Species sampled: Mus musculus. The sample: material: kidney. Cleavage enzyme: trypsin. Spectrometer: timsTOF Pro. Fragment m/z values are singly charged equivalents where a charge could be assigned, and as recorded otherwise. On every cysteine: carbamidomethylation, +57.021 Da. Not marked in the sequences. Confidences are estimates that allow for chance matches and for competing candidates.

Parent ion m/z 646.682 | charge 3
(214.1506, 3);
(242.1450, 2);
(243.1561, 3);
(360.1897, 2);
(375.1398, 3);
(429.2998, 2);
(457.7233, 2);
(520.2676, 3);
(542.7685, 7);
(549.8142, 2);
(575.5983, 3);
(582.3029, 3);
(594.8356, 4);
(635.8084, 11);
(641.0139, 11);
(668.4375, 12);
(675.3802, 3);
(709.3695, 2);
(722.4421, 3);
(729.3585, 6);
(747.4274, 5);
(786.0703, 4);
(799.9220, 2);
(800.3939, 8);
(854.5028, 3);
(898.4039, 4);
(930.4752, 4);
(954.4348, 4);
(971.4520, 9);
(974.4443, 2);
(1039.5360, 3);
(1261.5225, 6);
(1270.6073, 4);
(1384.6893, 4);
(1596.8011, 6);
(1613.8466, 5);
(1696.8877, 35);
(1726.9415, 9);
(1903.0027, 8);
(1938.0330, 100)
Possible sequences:
1. LQVK[hydroxyisobutyryl]IADLGNACWVHK - 35%
Observed mass: 1937.024 Da
Assigned peaks:
y7²⁺ 457.7233
y9²⁺ 542.7685
y11²⁺ 635.8084
p-NH3³⁺ 641.0139
b5 668.4375
b6-NH3 722.4421
y5 729.3585
y6 800.3939
b7 854.5028
y8-NH3 954.4348
y8 971.4520
y11 1270.6073
y14 1696.8877
p 1938.0330